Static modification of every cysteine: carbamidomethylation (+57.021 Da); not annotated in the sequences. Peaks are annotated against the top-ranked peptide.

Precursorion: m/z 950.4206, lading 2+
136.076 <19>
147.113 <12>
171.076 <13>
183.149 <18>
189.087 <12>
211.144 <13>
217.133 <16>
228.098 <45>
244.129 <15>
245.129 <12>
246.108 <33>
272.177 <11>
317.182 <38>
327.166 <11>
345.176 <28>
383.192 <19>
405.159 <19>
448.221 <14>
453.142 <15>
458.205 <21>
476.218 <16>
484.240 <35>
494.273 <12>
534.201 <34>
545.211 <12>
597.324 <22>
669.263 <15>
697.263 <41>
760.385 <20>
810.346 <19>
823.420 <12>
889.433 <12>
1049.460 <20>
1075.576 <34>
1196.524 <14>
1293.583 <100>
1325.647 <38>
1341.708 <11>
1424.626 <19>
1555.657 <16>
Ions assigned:
147.11  y1 +K
484.24  y4 +SSY
597.32  y5 +I
760.39  y6 +Y
889.43  y7 +E
1049.46  y8 +C
1196.52  y9 +F
1293.58  y10 +P
1424.63  y11 +M
1555.66  y12 +M
189.09  b2 +TS
246.11  b3 +G
345.18  b4 +V
476.22  b5 +M
171.08  b2-H2O
228.10  b3-H2O
327.17  b4-H2O
458.21  b5-H2O
317.18  a4
448.22  a5
217.13  internal PF-CO
244.13  internal SGV
245.13  internal PF
405.16  internal PFC
453.14  internal CEY
534.20  internal PFCE
697.26  internal PFCEY
810.35  internal PFCEYI
136.08  Y immonium
Top candidate: TSGVMMPFCEYISSYK
Certainty: confident
Mods: only the fixed ones; Monoisotopic mass: 1898.8253 Da; Intensity explained: 78%; Backbone bonds with an ion: 12 of 15; Source protein: Inactive ribonuclease-like protein 9 (JEQ12_017984, A0A836D054); Residues: 433-448; Species: Ovis aries; Neutral mass: 1898.827 Da

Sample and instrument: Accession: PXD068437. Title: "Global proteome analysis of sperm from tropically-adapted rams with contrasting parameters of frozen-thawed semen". The sample originates from Ovis aries. The sample: strain: hair sheep. The digest was prepared with trypsin. Data were collected on Q Exactive Plus.